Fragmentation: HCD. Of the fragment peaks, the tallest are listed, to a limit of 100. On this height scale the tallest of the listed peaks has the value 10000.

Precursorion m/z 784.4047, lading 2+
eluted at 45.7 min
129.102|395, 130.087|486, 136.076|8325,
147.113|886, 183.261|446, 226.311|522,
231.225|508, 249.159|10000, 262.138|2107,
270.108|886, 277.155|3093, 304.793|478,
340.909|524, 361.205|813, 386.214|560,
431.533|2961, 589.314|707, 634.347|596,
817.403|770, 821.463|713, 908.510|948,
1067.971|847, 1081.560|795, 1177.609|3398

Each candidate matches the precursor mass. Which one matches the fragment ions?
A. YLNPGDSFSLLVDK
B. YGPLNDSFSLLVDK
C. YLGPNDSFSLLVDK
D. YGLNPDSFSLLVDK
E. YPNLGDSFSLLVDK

A
A count of matched b and y ions gives 8 for A, 5 for B, 6 for C, 5 for D and 5 for E.

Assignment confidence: almost certain
What each peak is: y1 = 147.113; y2 = 262.138; y3 = 361.205; y7 = 821.463; y8 = 908.510; y11 = 1177.609; y11++ = 589.314; b2 = 277.155; y1-H2O = 129.102; y1-NH3 = 130.087; a2 = 249.159; internal PGD = 270.108; Imm-Y = 136.076